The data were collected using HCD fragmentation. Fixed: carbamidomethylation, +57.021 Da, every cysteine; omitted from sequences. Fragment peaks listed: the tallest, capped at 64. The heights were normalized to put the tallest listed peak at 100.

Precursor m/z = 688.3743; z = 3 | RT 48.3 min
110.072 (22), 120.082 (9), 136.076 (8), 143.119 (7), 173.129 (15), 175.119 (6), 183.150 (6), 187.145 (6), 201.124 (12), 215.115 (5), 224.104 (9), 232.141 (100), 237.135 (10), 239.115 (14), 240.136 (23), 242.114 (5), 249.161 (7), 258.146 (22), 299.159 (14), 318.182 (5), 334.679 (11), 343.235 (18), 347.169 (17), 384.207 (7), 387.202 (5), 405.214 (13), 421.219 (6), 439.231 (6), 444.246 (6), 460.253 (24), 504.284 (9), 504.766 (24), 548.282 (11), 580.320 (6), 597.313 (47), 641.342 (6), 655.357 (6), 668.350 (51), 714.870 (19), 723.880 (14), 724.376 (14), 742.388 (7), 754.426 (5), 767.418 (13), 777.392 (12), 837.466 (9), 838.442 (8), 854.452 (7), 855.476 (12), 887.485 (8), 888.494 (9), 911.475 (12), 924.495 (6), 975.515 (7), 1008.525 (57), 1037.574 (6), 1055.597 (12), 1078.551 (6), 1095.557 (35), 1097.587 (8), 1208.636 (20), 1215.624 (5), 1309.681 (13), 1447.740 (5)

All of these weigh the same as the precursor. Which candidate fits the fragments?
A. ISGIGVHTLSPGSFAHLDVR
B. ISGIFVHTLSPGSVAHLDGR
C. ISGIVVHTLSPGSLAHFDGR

Option B: ISGIFVHTLSPGSVAHLDGR. Matched b and y ions by option: 4 for A, 24 for B and 6 for C.

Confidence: firm
Marked peaks: 175.119 = y1 | 232.141 = y2 | 347.169 = y3 | 460.253 = y4 | 597.313 = y5 | 299.159 = y5++ | 668.350 = y6 | 334.679 = y6++ | 767.418 = y7 | 854.452 = y8 | 911.475 = y9 | 1008.525 = y10 | 504.766 = y10++ | 1095.557 = y11 | 548.282 = y11++ | 1208.636 = y12 | 1309.681 = y13 | 723.880 = y14++ | 975.515 = y19++ | 201.124 = b2 | 258.146 = b3 | 754.426 = b7 | 855.476 = b8 | 1055.597 = b10 | 215.115 = y2-NH3 | 714.870 = y14-H2O++ | 240.136 = b3-H2O | 837.466 = b8-H2O | 1037.574 = b10-H2O | 173.129 = a2 | 224.104 = SPG-H2O internal | 237.135 = VH internal | 239.115 = HT internal | 242.114 = SPG internal | 318.182 = GIF internal | 384.207 = FVH internal | 405.214 = SGIF internal | 439.231 = HTLS internal | 110.072 = imm(H) | 120.082 = imm(F) | 724.376 = y14++ 13C